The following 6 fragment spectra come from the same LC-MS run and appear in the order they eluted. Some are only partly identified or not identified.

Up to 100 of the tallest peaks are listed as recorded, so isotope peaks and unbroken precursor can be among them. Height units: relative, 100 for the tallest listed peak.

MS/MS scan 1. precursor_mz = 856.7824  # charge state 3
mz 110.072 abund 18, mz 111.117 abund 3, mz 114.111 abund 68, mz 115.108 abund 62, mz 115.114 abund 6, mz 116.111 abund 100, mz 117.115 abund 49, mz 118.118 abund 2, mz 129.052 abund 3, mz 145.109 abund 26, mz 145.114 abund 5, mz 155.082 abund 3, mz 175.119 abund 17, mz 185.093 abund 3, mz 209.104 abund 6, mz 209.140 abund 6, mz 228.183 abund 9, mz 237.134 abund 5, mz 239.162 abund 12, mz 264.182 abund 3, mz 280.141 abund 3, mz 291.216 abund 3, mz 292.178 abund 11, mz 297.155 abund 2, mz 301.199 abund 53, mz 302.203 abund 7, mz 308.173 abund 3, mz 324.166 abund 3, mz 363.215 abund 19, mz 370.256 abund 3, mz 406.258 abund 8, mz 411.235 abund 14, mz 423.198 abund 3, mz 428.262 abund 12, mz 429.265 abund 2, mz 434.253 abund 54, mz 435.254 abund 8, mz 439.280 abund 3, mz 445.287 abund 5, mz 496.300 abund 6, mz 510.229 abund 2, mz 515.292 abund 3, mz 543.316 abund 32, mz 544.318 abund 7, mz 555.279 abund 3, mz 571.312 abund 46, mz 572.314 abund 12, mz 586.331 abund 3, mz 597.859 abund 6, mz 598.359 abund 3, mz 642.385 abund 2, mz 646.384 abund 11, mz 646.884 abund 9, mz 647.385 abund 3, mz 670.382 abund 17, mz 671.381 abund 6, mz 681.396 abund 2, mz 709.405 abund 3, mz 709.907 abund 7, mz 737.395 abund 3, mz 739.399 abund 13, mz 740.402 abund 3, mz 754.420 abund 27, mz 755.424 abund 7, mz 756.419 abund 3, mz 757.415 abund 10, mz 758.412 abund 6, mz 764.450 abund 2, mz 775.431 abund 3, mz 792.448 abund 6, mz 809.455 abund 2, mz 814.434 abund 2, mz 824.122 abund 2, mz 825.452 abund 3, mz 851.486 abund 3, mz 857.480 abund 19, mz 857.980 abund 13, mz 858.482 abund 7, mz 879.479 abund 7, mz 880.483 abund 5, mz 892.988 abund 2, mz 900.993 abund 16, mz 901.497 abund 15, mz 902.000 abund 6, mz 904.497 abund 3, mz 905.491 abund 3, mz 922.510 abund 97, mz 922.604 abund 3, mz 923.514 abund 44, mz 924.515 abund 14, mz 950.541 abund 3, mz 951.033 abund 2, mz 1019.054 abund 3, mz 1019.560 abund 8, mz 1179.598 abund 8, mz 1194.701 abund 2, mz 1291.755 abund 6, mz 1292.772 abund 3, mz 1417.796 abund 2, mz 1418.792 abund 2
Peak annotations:
175.119  y1 +R
428.262  y4 +PGV
515.292  y5 +S
586.331  y6 +A
754.420  y8 +PA
825.452  y9 +A
922.510  y10 +P
1194.701  y11 +K(itraq4)
597.859  y11^2
1291.755  y12 +P
646.384  y12^2
292.178  b1 +(itraq4)-F
363.215  b2 +A
434.253  b3 +A
571.312  b4 +H
670.382  b5 +V
757.415  b6 +S
411.235  y4-17
737.395  y8-17
904.497  y10-18
1417.796  y14-98
709.405  y14-98^2
900.993  y18-98^2
1019.054  y20-98^2
739.399  b6-18
1179.598  b11-98
264.182  a1
406.258  a3
543.316  a4
642.385  a5
824.122  p-98^3
155.082  internal-PG
185.093  internal-SP
209.104  internal-AH
209.140  internal-HV-28
237.134  internal-HV
280.141  internal-AAH
297.155  internal-PAQ
308.173  internal-AHV
324.166  internal-HVS
370.256  internal-PK(itraq4)
110.072  Imm-H
145.109  intact tag
114.111  reporter
115.108  reporter
115.114  reporter
116.111  reporter
117.115  reporter
118.118  reporter 13C
429.265  y4 13C
435.254  b3 13C
544.318  a4 13C
572.314  b4 13C
598.359  y11^2 13C
646.884  y12^2 13C
647.385  y12^2 13C2
671.381  b5 13C
740.402  b6-18 13C
755.424  y8 13C
758.412  b6 13C
901.497  y18-98^2 13C
902.000  y18-98^2 13C2
923.514  y10 13C
924.515  y10 13C2
1418.792  y14-98 13C
Top candidate: (itraq4)-FAAHVSPAQGS(ph)PK(itraq4)PAPAASPGVR (99%)
PTMs: an iTRAQ 4-plex tag on the N-terminus, phosphorylation on S11 and an iTRAQ 4-plex tag on K13; Formula: C106[13C]6H179N32[15N]2O33P; Bond coverage: 15 of 22; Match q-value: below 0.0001; Taxon: Mus musculus; Order taken from the database: P7-S11, P16-A17, P20-V22

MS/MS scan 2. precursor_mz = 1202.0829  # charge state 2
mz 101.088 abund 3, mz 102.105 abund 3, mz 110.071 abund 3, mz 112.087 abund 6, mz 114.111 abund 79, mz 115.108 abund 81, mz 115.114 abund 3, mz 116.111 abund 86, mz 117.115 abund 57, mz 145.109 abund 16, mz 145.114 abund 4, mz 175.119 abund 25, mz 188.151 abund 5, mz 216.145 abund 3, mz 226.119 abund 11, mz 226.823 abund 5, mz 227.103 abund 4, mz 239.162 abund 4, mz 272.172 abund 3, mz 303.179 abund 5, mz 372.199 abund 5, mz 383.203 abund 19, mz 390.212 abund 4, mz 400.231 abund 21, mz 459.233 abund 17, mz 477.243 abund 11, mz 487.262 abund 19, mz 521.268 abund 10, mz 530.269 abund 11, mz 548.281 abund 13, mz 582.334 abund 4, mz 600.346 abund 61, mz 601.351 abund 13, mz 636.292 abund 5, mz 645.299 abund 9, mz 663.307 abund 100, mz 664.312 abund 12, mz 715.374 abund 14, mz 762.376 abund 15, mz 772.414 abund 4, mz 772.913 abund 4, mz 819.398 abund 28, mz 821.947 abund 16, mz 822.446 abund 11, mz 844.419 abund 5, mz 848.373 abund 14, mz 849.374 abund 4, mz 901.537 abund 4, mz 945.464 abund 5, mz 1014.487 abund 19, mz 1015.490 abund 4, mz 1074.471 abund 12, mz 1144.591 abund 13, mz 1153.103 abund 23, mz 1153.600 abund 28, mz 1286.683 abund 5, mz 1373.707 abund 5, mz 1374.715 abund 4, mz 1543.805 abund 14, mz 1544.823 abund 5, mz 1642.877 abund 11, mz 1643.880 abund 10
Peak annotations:
175.119  y1 +R
400.231  y3 +PQ
487.262  y4 +S
600.346  y5 +L
715.374  y6 +D
844.419  y7 +E
945.464  y8 +T
216.145  b1 +(itraq4)-A
303.179  b2 +S
390.212  b3 +S
477.243  b4 +S
548.281  b5 +A
663.307  b6 +D
762.376  b7 +V
819.398  b8 +G
383.203  y3-17
582.334  y5-18
1014.487  y9-98
1286.683  y10-98
1373.707  y11-98
772.414  y13-98^2
1642.877  y14-98
821.947  y14-98^2
372.199  b3-18
459.233  b4-18
530.269  b5-18
645.299  b6-18
188.151  a1
1153.103  p-98^2
226.119  internal-PQ
112.087  Imm-R-17
145.109  intact tag
114.111  reporter
115.108  reporter
115.114  reporter
116.111  reporter
117.115  reporter
601.351  y5 13C
664.312  b6 13C
772.913  y13-98^2 13C
822.446  y14-98^2 13C
1015.490  y9-98 13C
1153.600  p-98^2 13C
1374.715  y11-98 13C
1643.880  y14-98 13C
Top candidate: (itraq4)-ASSSADVGISK(itraq4)S(ph)TEDLSPQR (90%) / (itraq4)-ASSSADVGIS(ph)K(itraq4)STEDLSPQR (5%)
The fragments leave the site open.
PTMs: an iTRAQ 4-plex tag on the N-terminus, an iTRAQ 4-plex tag on K11 and phosphorylation on S12; Formula: C90[13C]6H164N27[15N]2O40P; Bond coverage: 15 of 19; Taxon: Mus musculus; Order taken from the database: I9-S12, P18-Q19

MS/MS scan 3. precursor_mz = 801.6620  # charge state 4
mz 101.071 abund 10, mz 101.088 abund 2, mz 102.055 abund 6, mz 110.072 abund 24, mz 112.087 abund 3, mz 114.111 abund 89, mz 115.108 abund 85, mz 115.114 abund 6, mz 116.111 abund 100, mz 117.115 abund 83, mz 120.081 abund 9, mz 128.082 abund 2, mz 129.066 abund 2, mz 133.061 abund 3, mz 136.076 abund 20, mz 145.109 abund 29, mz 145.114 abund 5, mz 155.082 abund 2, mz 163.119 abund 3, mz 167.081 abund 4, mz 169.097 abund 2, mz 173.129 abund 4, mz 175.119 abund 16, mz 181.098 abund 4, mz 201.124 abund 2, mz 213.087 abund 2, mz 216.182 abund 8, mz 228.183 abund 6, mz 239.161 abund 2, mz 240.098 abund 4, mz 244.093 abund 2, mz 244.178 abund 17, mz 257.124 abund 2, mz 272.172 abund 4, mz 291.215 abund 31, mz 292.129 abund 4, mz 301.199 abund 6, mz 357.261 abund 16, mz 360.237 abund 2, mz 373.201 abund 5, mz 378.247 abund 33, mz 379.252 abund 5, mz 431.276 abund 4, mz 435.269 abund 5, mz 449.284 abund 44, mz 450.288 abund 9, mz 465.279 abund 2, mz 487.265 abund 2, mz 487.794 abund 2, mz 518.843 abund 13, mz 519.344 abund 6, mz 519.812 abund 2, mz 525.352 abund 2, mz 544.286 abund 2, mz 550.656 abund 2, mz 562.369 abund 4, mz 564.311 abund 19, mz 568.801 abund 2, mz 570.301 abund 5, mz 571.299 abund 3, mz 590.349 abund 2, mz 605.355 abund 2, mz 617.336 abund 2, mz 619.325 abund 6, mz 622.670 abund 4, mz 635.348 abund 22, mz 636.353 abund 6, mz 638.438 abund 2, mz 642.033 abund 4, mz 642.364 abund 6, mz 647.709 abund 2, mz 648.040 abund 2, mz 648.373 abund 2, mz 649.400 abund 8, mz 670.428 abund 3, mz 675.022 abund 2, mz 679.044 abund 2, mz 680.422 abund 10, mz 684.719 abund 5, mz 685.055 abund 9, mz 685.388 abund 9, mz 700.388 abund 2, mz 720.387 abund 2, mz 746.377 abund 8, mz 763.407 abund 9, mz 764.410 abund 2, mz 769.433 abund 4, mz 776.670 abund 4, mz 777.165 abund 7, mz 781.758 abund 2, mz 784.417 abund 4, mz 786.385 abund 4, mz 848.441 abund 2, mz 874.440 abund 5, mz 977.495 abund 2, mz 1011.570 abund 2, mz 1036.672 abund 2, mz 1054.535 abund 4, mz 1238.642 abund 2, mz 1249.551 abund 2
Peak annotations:
291.215  y1 +K(itraq4)
378.247  y2 +S
449.284  y3 +A
564.311  y4 +D
635.348  y5 +A
763.407  y6 +Q
1054.535  y8 +YQ
244.178  b1 +(itraq4)-V
357.261  b2 +I
525.352  b4 +PA
638.438  b5 +L
360.237  y2-18
431.276  y3-18
617.336  y5-18
746.377  y6-17
373.201  y6-18^2
874.440  y7-17
1036.672  b8-98
518.843  b8-98^2
216.182  a1
777.165  p-98^4
169.097  internal-PA
257.124  internal-QQ
292.129  internal-QY
101.071  Imm-Q
110.072  Imm-H
120.081  Imm-F
136.076  Imm-Y
145.109  intact tag
114.111  reporter
115.108  reporter
115.114  reporter
116.111  reporter
117.115  reporter
379.252  y2 13C
450.288  y3 13C
519.344  b8-98^2 13C
636.353  y5 13C
764.410  y6 13C
Top candidate: (itraq4)-VIPALGK(itraq4)S(ph)PPHHSGFQQYQQADASK(itraq4) (98%)
PTMs: an iTRAQ 4-plex tag on the N-terminus, an iTRAQ 4-plex tag on K7, phosphorylation on S8 and an iTRAQ 4-plex tag on K25; Formula: C132[13C]9H220N38[15N]3O42P; Bond coverage: 11 of 24; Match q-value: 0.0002; Taxon: Mus musculus; Order taken from the database: P3-A4, G6-Q17, Y18-Q19

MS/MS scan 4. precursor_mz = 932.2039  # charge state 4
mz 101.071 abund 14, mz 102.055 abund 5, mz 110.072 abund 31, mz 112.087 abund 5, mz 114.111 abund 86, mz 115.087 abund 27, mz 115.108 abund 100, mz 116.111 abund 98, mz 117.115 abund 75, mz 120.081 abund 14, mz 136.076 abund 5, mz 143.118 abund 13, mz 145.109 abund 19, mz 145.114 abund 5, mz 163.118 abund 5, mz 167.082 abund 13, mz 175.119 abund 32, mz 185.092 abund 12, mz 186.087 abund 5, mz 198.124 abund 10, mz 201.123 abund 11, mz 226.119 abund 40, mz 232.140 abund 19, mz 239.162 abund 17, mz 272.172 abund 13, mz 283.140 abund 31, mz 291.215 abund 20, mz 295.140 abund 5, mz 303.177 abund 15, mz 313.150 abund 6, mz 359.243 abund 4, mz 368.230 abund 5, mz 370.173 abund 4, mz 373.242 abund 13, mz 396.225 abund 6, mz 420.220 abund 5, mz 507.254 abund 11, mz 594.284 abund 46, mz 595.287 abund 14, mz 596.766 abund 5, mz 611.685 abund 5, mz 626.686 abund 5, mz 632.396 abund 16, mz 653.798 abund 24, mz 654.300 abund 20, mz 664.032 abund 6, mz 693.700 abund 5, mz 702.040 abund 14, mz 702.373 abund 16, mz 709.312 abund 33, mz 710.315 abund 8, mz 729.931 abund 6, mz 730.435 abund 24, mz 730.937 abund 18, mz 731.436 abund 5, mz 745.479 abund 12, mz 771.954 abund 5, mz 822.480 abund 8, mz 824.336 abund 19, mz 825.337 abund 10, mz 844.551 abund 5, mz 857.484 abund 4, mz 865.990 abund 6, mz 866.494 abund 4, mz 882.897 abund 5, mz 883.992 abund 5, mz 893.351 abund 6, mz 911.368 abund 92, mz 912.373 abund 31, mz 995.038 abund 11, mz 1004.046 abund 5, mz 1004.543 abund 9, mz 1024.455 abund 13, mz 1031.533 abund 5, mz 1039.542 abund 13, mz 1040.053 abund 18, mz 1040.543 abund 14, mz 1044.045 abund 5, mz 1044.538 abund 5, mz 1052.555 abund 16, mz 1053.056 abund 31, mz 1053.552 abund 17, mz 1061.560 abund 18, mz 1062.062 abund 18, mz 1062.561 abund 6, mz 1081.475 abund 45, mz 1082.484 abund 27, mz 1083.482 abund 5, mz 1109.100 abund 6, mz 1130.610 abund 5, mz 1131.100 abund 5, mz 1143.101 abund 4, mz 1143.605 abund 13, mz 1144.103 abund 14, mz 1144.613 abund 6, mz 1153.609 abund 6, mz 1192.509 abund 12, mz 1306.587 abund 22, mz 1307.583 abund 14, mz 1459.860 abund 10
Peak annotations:
175.119  y1 +R
420.220  y4 +TGS
507.254  y5 +S
594.284  y6 +S
709.312  y7 +D
824.336  y8 +D
911.368  y9 +S
1024.455  y10 +I
1081.475  y11 +G
1306.587  y13 +PQ
653.798  y13^2
232.140  b1 +(itraq4)-S
632.396  b3 +K(itraq4)Q
745.479  b4 +L
373.242  b4^2
844.551  b5 +V
1459.860  b9
730.435  b9^2
893.351  y9-18
1192.509  y12-17
771.954  b10-98^2
822.480  b11-98^2
865.990  b12-98^2
1004.046  b14-98^2
1061.560  b15-98^2
167.082  internal-SP-18
185.092  internal-SP
186.087  internal-QG
198.124  internal-PQ-28
201.123  internal-IS
226.119  internal-PQ
283.140  internal-PQG
295.140  internal-SPQ-18
313.150  internal-SPQ
370.173  internal-SPQG
396.225  internal-PQGI
101.071  Imm-Q
102.055  Imm-E
112.087  Imm-R-17
120.081  Imm-F
145.109  intact tag
114.111  reporter
115.108  reporter
116.111  reporter
117.115  reporter
595.287  y6 13C
654.300  y13^2 13C
710.315  y7 13C
730.937  b9^2 13C
731.436  b9^2 13C2
825.337  y8 13C
866.494  b12-98^2 13C
912.373  y9 13C
1004.543  b14-98^2 13C
1062.062  b15-98^2 13C
1062.561  b15-98^2 13C2
1082.484  y11 13C
1083.482  y11 13C2
1307.583  y13 13C
Top candidate: (itraq4)-SK(itraq4)QLVNNK(itraq4)DT(ph)TSFEDISPQGISDDSSTGSR (70%) / (itraq4)-SK(itraq4)QLVNNK(itraq4)DTTS(ph)FEDISPQGISDDSSTGSR (20%) / (itraq4)-SK(itraq4)QLVNNK(itraq4)DTT(ph)SFEDISPQGISDDSSTGSR (10%)
The fragments leave the site open.

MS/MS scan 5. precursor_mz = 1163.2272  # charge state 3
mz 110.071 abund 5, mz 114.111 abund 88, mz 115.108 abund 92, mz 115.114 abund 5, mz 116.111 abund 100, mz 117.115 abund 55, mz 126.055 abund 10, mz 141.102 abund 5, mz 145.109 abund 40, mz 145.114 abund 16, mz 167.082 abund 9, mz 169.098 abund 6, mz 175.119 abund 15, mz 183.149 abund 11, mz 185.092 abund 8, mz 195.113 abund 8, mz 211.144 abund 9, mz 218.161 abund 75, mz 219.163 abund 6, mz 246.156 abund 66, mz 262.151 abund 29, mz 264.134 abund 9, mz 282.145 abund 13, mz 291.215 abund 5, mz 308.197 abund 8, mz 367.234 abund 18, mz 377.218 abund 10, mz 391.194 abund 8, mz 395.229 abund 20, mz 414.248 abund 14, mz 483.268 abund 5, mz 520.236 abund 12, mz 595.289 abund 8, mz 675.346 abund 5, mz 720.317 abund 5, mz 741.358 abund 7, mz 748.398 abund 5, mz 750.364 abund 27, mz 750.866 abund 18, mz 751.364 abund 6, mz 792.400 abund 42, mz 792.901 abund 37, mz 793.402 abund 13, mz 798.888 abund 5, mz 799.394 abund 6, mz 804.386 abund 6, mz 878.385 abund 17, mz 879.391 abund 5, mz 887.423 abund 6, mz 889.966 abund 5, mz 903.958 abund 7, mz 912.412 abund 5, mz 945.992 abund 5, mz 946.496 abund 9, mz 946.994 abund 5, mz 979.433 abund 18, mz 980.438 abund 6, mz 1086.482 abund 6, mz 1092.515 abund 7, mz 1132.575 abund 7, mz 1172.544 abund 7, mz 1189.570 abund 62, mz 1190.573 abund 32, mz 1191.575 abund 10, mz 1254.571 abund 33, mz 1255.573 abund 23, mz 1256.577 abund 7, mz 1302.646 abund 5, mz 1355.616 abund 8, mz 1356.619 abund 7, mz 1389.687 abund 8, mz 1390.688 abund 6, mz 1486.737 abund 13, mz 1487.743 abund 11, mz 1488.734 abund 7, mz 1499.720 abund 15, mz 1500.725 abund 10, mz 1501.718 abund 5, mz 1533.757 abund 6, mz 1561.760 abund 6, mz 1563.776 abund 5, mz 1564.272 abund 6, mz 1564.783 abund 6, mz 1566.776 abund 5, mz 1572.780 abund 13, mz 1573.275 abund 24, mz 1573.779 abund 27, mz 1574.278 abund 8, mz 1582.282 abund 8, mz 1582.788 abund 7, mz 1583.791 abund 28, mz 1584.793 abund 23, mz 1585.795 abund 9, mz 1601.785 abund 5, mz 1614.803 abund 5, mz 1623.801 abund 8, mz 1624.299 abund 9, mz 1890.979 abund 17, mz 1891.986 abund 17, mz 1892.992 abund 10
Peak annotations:
175.119  y1 +R
262.151  y2 +S
391.194  y3 +E
520.236  y4 +E
720.317  y6 +AE
878.385  y8 +GT
979.433  y9 +T
1092.515  y10 +L
1189.570  y11 +P
595.289  y11^2
1302.646  y12 +L
1389.687  y13 +S
1486.737  y14 +P
1583.791  y15 +P
792.400  y15^2
1890.979  y18 +PPL
945.992  y18^2
246.156  b1 +(itraq4)-T
414.248  b3 +PA
675.346  b6 +SSS
804.386  b7 +E
1132.575  b10 +TAR
1172.544  y11-17
1566.776  y15-17
1572.780  y31-98^2
483.268  b4-18
887.423  b8-18
1499.720  b14-98
750.364  b14-98^2
798.888  b15-98^2
903.958  b17-98^2
218.161  a1
141.102  internal-PA-28
167.082  internal-PS-18
169.098  internal-PA
183.149  internal-PL-28
185.092  internal-PS
195.113  internal-PP
211.144  internal-PL
264.134  internal-PPS-18
282.145  internal-PPS
308.197  internal-PPL
395.229  internal-LPPS
145.109  intact tag
114.111  reporter
115.108  reporter
115.114  reporter
116.111  reporter
117.115  reporter
219.163  a1 13C
750.866  b14-98^2 13C
751.364  b14-98^2 13C2
792.901  y15^2 13C
793.402  y15^2 13C2
799.394  b15-98^2 13C
879.391  y8 13C
946.496  y18^2 13C
946.994  y18^2 13C2
980.438  y9 13C
1190.573  y11 13C
1191.575  y11 13C2
1390.688  y13 13C
1487.743  y14 13C
1488.734  y14 13C2
1500.725  b14-98 13C
1501.718  b14-98 13C2
1573.275  y31-98^2 13C
1573.779  y31-98^2 13C2
1574.278  y31-98^2 13C3
1584.793  y15 13C
1585.795  y15 13C2
1891.986  y18 13C
1892.992  y18 13C2
Top candidate: (itraq4)-TPASSSETARPSNS(ph)PPLPPSLPLTGTAEEESR (90%) / (itraq4)-TPASSSETARPS(ph)NSPPLPPSLPLTGTAEEESR (5%)
The fragments leave the site open.
PTMs: an iTRAQ 4-plex tag on the N-terminus and phosphorylation on S14; Formula: C141[13C]3H236N40[15N]O57P; Bond coverage: 19 of 31; Taxon: Mus musculus; Order taken from the database: P2-A3, T8-R10, P11-S14, P15-L17, G25-T26, A27-E28

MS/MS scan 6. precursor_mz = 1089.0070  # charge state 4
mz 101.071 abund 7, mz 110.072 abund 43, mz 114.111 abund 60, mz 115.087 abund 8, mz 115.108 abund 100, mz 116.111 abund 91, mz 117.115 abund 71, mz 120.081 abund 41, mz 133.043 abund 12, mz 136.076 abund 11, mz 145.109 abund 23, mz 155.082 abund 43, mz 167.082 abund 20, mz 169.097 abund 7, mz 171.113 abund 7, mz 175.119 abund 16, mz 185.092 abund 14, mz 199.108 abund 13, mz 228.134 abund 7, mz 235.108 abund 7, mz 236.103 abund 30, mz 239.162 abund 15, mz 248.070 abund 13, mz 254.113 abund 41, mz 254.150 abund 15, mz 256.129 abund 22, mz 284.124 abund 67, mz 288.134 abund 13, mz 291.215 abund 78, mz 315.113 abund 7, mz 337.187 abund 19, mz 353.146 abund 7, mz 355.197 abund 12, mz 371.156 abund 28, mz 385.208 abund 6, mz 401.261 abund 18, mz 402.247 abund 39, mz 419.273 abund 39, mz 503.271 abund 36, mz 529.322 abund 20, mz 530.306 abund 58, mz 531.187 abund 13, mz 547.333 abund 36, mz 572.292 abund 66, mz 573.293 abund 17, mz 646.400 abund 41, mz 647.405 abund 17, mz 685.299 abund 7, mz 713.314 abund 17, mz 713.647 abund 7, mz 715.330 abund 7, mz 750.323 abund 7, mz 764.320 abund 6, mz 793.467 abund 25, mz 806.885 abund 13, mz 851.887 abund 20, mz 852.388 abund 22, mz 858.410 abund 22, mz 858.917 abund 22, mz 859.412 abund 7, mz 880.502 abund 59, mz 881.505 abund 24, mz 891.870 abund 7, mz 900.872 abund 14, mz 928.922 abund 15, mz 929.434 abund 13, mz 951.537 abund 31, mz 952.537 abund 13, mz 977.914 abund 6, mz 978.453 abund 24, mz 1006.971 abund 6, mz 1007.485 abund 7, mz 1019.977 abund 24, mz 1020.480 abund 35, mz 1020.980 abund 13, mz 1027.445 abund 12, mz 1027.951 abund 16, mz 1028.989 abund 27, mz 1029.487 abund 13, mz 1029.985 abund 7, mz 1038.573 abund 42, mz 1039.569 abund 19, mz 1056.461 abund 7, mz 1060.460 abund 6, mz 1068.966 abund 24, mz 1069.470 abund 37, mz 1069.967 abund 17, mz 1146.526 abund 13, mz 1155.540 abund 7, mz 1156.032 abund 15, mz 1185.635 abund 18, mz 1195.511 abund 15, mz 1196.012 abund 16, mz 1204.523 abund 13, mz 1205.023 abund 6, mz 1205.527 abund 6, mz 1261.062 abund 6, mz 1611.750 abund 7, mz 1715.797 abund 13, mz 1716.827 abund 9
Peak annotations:
291.215  y1 +K(itraq4)
419.273  y2 +Q
547.333  y3 +Q
646.400  y4 +V
793.467  y5 +F
880.502  y6 +S
951.537  y7 +A
1038.573  y8 +S
1185.635  y9 +F
858.410  y14^2
503.271  b3 +(itraq4)-SRD
764.320  b13^2
900.872  b15^2 +LC(cam)
977.914  b17^2 +PG
1027.445  b18^2 +V
685.299  b18^3
401.261  y2-18
402.247  y2-17
529.322  y3-18
530.306  y3-17
572.292  b4-18
715.330  b13-98^2
851.887  b15-98^2
891.870  b15-18^2
928.922  b17-98^2
978.453  b18-98^2
1028.989  b19-98^2
1068.966  b19-18^2
1069.470  b19-17^2
1204.523  b22-18^2
1261.062  b23-18^2
155.082  internal-PG
167.082  internal-SP-18
171.113  internal-PT-28
185.092  internal-SP
199.108  internal-PT
228.134  internal-VQ
235.108  internal-FS
248.070  internal-SC(cam)
254.150  internal-PGV
256.129  internal-PTG
284.124  internal-PGE
315.113  internal-C(cam)PG
355.197  internal-PGVT
371.156  internal-PGES
385.208  internal-VTPS
531.187  internal-PGESC(cam)
101.071  Imm-Q
110.072  Imm-H
120.081  Imm-F
133.043  Imm-C(cam)
145.109  intact tag
114.111  reporter
115.108  reporter
116.111  reporter
117.115  reporter
573.293  b4-18 13C
647.405  y4 13C
852.388  b15-98^2 13C
858.917  y14^2 13C
859.412  y14^2 13C2
881.505  y6 13C
952.537  y7 13C
1027.951  b18^2 13C
1029.487  b19-98^2 13C
1029.985  b19-98^2 13C2
1039.569  y8 13C
1069.967  b19-17^2 13C
1205.023  b22-18^2 13C
1205.527  b22-18^2 13C2
Top candidate: (itraq4)-SRDSPTGSSGS(ph)FHLC(cam)PGVTPSSIVPGESC(cam)FSASFVQQK(itraq4) (30%) / (itraq4)-SRDS(ph)PTGSSGSFHLC(cam)PGVTPSSIVPGESC(cam)FSASFVQQK(itraq4) (30%) / (itraq4)-SRDSPTGSS(ph)GSFHLC(cam)PGVTPSSIVPGESC(cam)FSASFVQQK(itraq4) (15%) / (itraq4)-SRDSPTGS(ph)SGSFHLC(cam)PGVTPSSIVPGESC(cam)FSASFVQQK(itraq4) (10%) / something unlisted (15%)
The fragments leave the site open.
Taxon: Mus musculus

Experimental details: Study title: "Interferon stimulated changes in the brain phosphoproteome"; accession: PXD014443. Sample source (organism): Mus musculus. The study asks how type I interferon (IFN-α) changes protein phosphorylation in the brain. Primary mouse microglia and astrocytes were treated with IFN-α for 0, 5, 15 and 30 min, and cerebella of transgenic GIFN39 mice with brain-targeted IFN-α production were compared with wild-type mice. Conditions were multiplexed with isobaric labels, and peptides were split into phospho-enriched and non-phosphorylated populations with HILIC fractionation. Peptides were generated by digestion with trypsin. Data acquired on Q Exactive.